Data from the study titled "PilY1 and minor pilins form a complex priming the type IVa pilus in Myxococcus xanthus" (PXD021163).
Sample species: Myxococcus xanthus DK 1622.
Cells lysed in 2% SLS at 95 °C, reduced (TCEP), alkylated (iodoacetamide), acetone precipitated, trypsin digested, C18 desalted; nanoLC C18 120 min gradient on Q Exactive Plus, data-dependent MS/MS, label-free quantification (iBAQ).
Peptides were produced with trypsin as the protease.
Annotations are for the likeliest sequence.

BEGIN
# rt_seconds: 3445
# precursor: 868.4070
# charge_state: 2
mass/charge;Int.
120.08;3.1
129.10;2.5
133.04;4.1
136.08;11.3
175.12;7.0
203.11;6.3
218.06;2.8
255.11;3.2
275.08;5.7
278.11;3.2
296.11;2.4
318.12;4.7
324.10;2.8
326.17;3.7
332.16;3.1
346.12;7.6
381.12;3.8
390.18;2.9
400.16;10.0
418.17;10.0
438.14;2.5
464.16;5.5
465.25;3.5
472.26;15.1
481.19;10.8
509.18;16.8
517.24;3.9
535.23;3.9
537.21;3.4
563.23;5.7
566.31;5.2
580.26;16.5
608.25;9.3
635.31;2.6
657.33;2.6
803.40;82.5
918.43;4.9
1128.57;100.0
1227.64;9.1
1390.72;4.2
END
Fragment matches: 175.12 is y1, 635.31 is y5, 803.40 is y7, 918.43 is y8, 1128.57 is y10, 1227.64 is y11, 346.12 is b4, 509.18 is b5, 608.25 is b6, 318.12 is a4, 481.19 is a5, 580.26 is a6, 218.06 is GC(cam) internal, 275.08 is GGC(cam) internal, 296.11 is C(cam)Y-CO internal, 324.10 is C(cam)Y internal, 326.17 is PLD internal, 332.16 is PAY internal, 381.12 is GC(cam)Y internal, 438.14 is GGC(cam)Y internal, 657.33 is PLDPAY internal, 133.04 is C(cam) immonium, 136.08 is Y immonium
Match: AGGC(cam)YVPLDPAYPAER, 99%
PTMs: carbamidomethylation on C4; Chemical formula: C77H114N20O24S; Bond coverage: 7 of 15; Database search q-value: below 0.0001; Taxon: Myxococcus xanthus; Stretches of unproven order: A1-C4, P7-L8, P10-A11, Y12-E15